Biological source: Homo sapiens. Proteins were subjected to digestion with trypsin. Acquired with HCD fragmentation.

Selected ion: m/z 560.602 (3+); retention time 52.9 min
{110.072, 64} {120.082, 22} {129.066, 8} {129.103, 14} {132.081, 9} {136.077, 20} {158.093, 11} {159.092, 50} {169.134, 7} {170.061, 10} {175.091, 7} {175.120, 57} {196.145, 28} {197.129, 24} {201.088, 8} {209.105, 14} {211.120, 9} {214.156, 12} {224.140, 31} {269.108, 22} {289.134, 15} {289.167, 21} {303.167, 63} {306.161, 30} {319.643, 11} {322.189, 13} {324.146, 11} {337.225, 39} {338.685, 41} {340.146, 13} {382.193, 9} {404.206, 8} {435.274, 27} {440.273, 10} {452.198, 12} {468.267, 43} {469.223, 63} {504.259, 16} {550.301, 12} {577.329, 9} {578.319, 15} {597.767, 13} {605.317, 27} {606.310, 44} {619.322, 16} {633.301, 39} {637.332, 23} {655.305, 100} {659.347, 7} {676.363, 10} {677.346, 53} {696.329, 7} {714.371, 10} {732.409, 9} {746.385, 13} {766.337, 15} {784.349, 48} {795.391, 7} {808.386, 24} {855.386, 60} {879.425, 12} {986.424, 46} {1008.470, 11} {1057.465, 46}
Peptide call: QLIMHAMAEWYMR
Estimated probability: 99%
Modified residues: none
Molecular formula: C75H114N20O18S3
Bonds covered: 9 of 12
Source protein: CCR4-NOT transcription complex subunit 1 (CNOT1, A5YKK6)
Organism: Homo sapiens
Observed mass: 1678.784 Da
Order taken from the database: Q1-M4
Assignments: 110.072 imm H, 136.077 imm Y, 158.093 y1-NH3, 159.092 imm W, 175.120 y1, 201.088 internal-AE, 209.105 internal-HA, 214.156 a2, 224.140 b2-H2O, 269.108 internal-MH, 289.134 y2-NH3, 303.167 b5-H2O^2+, 306.161 y2, 319.643 y4-NH3^2+, 337.225 b3-H2O, 338.685 b6-H2O^2+, 340.146 internal-MHA, 382.193 internal-IMH, 404.206 b7-H2O^2+, 452.198 y3-NH3, 468.267 b4-H2O, 469.223 y3, 597.767 y9^2+, 606.310 b5-NH3, 655.305 y4, 676.363 b6-H2O, 677.346 b6-NH3, 766.337 y5-H2O, 784.349 y5, 808.386 b7-NH3, 855.386 y6, 879.425 b8-NH3, 986.424 y7, 1008.470 b9-NH3, 1057.465 y8